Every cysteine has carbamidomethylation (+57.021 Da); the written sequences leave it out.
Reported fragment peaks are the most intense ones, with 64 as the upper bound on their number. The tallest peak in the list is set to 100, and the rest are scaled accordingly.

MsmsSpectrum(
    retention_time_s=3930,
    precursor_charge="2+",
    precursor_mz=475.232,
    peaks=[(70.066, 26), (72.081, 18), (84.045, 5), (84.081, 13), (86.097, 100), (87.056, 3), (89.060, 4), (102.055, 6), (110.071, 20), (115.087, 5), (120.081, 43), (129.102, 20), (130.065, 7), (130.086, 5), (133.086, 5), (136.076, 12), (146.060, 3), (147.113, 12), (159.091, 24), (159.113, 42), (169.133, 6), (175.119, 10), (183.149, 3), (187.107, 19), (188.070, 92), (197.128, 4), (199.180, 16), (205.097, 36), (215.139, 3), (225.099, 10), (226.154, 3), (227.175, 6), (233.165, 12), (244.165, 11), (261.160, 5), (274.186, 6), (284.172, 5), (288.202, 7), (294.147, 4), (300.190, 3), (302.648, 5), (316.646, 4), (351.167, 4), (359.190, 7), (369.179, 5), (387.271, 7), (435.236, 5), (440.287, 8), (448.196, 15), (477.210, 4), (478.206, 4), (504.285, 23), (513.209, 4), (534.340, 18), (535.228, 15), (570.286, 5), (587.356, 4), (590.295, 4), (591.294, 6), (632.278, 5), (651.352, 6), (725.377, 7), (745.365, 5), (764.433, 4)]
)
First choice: FYHSPLW
Est. probability: 80%
Lower-ranked matches: none found
Precursor neutral mass: 948.449 Da
Assigned peaks: P immonium 70.066, L/I immonium 86.097, H immonium 110.071, F immonium 120.081, Y immonium 136.076, W immonium 159.091, y1 205.097, b5++ 316.646, internal HSPL 435.236, b3 448.196, b4 535.228, b5 632.278, b6 745.365

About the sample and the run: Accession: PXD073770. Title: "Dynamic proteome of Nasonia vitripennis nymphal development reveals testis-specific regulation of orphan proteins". The sample was prepared from Nasonia vitripennis. Protein cleavage by trypsin. MS/MS acquired on Q Exactive HF.